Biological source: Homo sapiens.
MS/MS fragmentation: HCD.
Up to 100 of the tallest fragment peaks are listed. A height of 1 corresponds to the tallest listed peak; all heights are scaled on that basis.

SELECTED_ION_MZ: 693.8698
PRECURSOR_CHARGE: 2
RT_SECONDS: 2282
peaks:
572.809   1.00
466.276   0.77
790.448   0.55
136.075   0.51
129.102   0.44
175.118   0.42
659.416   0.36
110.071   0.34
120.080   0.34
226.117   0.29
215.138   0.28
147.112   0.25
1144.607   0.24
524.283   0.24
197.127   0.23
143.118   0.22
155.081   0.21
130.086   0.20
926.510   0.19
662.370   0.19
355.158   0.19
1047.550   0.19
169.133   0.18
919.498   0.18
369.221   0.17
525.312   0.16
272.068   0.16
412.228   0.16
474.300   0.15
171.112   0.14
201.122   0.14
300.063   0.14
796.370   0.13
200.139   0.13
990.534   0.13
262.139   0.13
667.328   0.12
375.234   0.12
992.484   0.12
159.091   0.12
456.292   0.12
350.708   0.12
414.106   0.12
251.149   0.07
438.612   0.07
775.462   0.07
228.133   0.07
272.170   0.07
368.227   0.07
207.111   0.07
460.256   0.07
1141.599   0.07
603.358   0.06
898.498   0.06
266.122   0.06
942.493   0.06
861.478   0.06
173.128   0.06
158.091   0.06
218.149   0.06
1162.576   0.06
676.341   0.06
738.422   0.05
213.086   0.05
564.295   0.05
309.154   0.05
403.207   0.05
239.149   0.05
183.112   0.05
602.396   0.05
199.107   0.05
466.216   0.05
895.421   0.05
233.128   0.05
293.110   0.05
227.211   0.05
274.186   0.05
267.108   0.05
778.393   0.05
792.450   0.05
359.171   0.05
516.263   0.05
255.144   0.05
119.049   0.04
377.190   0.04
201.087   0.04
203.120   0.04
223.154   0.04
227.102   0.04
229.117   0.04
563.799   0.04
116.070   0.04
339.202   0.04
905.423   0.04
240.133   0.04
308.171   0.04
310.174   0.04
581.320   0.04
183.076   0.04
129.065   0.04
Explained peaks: 175.12 -> y1 +R | 274.19 -> y2 +V | 375.23 -> y3 +T | 474.30 -> y4 +V | 602.40 -> y5 +K | 659.42 -> y6 +G | 919.50 -> y8 +EM | 460.26 -> y8++ | 990.53 -> y9 +A | 1047.55 -> y10 +G | 524.28 -> y10++ | 1144.61 -> y11 +P | 572.81 -> y11++ | 158.09 -> y1-NH3 | 456.29 -> y4-H2O | 563.80 -> y11-H2O++ | 564.30 -> y11-NH3++ | 215.14 -> a2 | 226.12 -> int PGA | 339.20 -> int LPGA | 355.16 -> int PGAE
Best hit: ELPGAEMGKVTVR
Est. probability: 0.99
Other possibilities: n/a
Elemental formula: C59H103N17O19S
Monoisotopic mass: 1385.7337 Da
Backbone bonds with an ion: 10 of 12
Protein match: Bifunctional glutamate/proline--tRNA ligase (EPRS1, P07814)
Position in protein: 189-201
Taxon: Homo sapiens
Observed mass: 1385.725 Da
Residues whose order the peaks leave open: E1-L2, E6-M7